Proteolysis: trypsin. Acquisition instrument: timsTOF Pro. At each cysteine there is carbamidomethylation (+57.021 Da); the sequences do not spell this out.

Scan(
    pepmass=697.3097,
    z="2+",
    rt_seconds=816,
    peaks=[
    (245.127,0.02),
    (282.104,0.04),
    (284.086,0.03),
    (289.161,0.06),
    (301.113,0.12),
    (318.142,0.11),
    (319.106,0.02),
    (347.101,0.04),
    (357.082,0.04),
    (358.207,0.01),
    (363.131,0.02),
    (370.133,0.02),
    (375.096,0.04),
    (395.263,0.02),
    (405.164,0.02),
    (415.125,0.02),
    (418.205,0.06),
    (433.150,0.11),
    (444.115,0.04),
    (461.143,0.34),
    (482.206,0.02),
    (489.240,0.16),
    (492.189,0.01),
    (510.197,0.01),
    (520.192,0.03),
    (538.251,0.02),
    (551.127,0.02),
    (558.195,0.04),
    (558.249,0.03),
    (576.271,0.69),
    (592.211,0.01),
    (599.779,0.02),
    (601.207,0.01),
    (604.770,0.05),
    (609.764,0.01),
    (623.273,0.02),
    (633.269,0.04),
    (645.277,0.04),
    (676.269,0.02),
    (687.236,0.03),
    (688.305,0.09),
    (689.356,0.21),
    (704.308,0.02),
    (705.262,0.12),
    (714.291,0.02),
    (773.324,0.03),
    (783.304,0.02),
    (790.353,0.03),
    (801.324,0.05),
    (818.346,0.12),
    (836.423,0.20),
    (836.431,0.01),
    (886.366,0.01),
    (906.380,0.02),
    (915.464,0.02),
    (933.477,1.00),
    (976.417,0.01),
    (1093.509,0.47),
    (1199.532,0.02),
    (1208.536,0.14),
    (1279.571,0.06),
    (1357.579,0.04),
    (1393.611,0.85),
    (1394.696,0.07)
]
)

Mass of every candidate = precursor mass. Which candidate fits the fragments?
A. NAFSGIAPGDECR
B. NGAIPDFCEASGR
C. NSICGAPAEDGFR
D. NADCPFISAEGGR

It is D, NADCPFISAEGGR. The b and y ions that match come to 3 for A, 2 for B, 2 for C and 17 for D.

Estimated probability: 99%
Annotation: 245.13 [internal PF], 284.09 [b3-NH3], 289.16 [y3], 301.11 [b3], 347.10 [internal ADC], 418.21 [y4], 433.15 [a4], 444.12 [b4-NH3], 461.14 [b4], 489.24 [y5], 538.25 [y10-H2O++], 558.20 [b5], 576.27 [y6], 604.77 [y11++], 688.31 [prec-H2O++], 689.36 [y7], 705.26 [b6], 790.35 [a7], 801.32 [b7-NH3], 818.35 [b7], 836.42 [y8], 915.46 [y9-H2O], 933.48 [y9], 976.42 [b9], 1093.51 [y10], 1208.54 [y11], 1279.57 [y12], 1393.61 [prec]